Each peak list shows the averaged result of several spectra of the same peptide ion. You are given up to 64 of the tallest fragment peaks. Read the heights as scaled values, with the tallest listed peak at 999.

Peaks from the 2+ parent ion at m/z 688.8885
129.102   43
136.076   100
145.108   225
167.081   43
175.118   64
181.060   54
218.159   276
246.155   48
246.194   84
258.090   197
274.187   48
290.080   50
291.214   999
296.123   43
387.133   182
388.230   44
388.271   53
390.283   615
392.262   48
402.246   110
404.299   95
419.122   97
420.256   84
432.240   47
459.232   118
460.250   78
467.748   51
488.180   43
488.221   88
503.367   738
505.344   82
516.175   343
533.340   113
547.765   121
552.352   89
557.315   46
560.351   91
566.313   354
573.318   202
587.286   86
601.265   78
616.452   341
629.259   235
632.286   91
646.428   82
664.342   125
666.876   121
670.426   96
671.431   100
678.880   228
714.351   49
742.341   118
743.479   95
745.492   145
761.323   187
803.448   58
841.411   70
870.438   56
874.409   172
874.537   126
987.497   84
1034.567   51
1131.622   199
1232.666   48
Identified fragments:
- 291.214: y1 +K(itraq4)
- 390.283: y2 +V
- 503.367: y3 +L
- 616.452: y4 +I
- 745.492: y5 +E
- 874.537: y6 +E
- 1034.567: y7 +C(cam)
- 1131.622: y8 +P
- 566.313: y8^2
- 246.155: b1 +(itraq4)-T
- 632.286: b4 +PC(cam)E
- 761.323: b5 +E
- 874.409: b6 +I
- 987.497: b7 +L
- 274.187: y1-NH3
- 218.159: a1
- 258.090: int. PC(cam)
- 290.080: int. C(cam)E
- 387.133: int. PC(cam)E
- 419.122: int. C(cam)EE
- 516.175: int. PC(cam)EE
- 629.259: int. PC(cam)EEI
- 742.341: int. PC(cam)EEIL
- 145.108: whole tag
Putative peptide: (itraq4)-TPC(cam)EEILVK(itraq4)
Confidence: confident
Runners-up: none
PTMs: an iTRAQ 4-plex tag on the N-terminus, carbamidomethylation on C3 and an iTRAQ 4-plex tag on K9 | Theoretical neutral mass: 1375.7625 Da | Explained intensity: 64% | Cleavages seen: 8 of 8

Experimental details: Species of origin: Plasmodium falciparum. Fragmentation by HCD.